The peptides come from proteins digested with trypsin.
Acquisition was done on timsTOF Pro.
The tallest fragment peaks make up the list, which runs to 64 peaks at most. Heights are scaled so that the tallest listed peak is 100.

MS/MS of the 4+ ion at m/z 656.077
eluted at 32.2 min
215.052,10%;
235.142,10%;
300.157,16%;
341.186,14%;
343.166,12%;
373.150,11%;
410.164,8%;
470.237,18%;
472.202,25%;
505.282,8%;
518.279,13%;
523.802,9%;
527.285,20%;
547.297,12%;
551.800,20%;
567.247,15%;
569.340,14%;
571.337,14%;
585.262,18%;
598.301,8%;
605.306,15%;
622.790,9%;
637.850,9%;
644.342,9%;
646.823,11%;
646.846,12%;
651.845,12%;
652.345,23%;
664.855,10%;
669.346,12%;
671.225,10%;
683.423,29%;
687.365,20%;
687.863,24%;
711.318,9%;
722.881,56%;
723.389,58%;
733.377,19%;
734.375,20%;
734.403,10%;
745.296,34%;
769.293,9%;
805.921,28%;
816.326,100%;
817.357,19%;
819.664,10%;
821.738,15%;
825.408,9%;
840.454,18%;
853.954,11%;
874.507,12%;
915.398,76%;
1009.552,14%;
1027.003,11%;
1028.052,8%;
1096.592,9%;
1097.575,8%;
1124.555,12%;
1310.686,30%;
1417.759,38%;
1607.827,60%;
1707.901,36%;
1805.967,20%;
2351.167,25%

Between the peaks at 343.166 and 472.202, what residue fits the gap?
The observed gap, 129.036, agrees with the residue mass of glutamate (E), 129.043.

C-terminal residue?
K (lysine).

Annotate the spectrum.
- 341.186: y3+ +HGK
- 470.237: y4+ +E
- 585.262: y5+ +D
- 745.296: y6+ +C(cam)
- 373.150: y6++
- 816.326: y7+ +A
- 915.398: y8+ +V
- 343.166: b4+
- 472.202: b5+ +E
- 840.454: b8+ +VLR
- 687.365: b13++
- 722.881: b14++ +A
- 1607.827: b15+ +Y
- 853.954: b16++ +V
- 1805.967: b17+ +V
- 567.247: y5-H2O+
- 300.157: int AEV
- 605.306: int PHLEGA
- 687.863: b13++ 13C

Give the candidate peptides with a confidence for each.
AAEAEVLRPHLEGAYVVAC(cam)DEHGK (confident)

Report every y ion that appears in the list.
y3, y4, y5, y6, y7 and y8.

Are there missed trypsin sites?
Zero.

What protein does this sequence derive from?
Ribosomal RNA large subunit methyltransferase H (rlmH, Q9A2X3), residues 53 to 76.

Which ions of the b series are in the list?
b4, b5, b8, b13, b14, b15, b16 and b17.